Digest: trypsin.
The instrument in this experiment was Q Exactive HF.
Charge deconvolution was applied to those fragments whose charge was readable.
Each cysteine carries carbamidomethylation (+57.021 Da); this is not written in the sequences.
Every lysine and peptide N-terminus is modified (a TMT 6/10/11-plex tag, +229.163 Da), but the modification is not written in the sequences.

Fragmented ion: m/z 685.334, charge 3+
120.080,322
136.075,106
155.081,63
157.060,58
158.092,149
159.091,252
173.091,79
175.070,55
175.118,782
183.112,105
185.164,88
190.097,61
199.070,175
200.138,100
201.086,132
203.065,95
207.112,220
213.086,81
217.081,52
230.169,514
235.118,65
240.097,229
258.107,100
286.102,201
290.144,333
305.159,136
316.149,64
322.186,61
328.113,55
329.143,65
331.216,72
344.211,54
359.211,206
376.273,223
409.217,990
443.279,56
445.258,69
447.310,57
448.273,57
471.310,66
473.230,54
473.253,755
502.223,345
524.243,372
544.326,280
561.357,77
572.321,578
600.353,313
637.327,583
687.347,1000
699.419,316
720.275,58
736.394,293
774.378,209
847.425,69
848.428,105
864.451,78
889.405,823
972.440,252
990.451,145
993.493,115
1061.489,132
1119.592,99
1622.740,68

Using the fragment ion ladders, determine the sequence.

In neutral form, the 3+ precursor at m/z 685.334 has a mass of 2052.980 Da.

y series (read from the C-terminus; start 19.018, water plus a proton):
y1 175.118: +156.100 = R
y2 322.186: +147.068 = F
y3 409.217: +87.031 = S
y4 524.243: +115.026 = D
y5 637.327: +113.084 = L/I
y6 736.394: +99.067 = V
y7 864.451: +128.057 = Q
y8 993.493: +129.042 = E
Step from the final y ion to the whole peptide (MH+): 1060.49 = an unread stretch

Here is the b series, read from the N-terminus and starting from a proton (1.007):
b1 359.211: +358.204 = E with the terminal +229.16
b2 473.253: +114.042 = N
b3 572.321: +99.068 = V
b4 687.347: +115.026 = D
b5 774.378: +87.031 = S
b6 889.405: +115.027 = D
b7 990.451: +101.046 = T
b8 1061.489: +71.038 = A

The peptide comes out as ENVDSDTAEQVIDSFR, calculated mass 2052.980 Da. Caveat: nothing in these steps tells L from I.

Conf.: 99%
Identified fragments:
- y1, 175.118
- y2, 322.186
- y3, 409.217
- y4, 524.243
- y5, 637.327
- y6, 736.394
- y7, 864.451
- y8, 993.493
- b1, 359.211
- b2, 473.253
- b3, 572.321
- b4, 687.347
- b5, 774.378
- b6, 889.405
- b7, 990.451
- b8, 1061.489
- y1-NH3, 158.092
- y2-NH3, 305.159
- y7-NH3, 847.425
- b7-H2O, 972.440
- a1, 331.216
- a2, 445.258
- a3, 544.326
- TA-H2O internal, 155.081
- TA internal, 173.091
- DS-CO internal, 175.070
- DT-H2O internal, 199.070
- AE internal, 201.086
- DS internal, 203.065
- DT internal, 217.081
- EQ-H2O internal, 240.097
- EQ internal, 258.107
- IDS internal, 316.149
- NVD internal, 329.143
- imm F, 120.080
- cleaved tag, 230.169